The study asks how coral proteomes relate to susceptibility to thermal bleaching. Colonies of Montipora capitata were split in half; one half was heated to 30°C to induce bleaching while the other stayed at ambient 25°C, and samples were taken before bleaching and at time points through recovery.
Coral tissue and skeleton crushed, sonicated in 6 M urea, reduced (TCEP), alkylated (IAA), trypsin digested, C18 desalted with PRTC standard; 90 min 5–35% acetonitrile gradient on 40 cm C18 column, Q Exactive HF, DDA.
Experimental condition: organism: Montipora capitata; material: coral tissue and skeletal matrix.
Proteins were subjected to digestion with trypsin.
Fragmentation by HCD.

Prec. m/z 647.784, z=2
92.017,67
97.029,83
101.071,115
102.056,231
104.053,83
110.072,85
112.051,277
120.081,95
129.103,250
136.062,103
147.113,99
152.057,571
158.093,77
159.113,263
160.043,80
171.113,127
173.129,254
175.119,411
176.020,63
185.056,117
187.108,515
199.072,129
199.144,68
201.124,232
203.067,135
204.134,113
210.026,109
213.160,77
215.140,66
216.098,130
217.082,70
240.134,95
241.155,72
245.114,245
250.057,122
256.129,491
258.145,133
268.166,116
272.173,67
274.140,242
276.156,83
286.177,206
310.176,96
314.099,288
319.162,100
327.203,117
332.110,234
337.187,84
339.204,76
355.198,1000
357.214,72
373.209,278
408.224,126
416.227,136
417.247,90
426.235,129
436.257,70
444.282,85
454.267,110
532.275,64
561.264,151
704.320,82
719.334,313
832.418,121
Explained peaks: 101.071 [imm. Q]; 102.056 [imm. E]; 104.053 [imm. M]; 129.103 [y1-H2O]; 147.113 [y1]; 185.056 [b2-H2O]; 187.108 [y2-NH3]; 203.067 [b2]; 204.134 [y2]; 216.098 [internal ASG]; 314.099 [b3-H2O]; 319.162 [y3]; 332.110 [b3]; 561.264 [y6]; 719.334 [y8]; 832.418 [y9]
Ranking:
#1 DSEMLASGGQDGK: 0.99
PTMs: none; Molecular formula: C50H83N15O23S; Explained intensity: 28%; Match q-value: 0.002; Precursor neutral mass: 1293.553 Da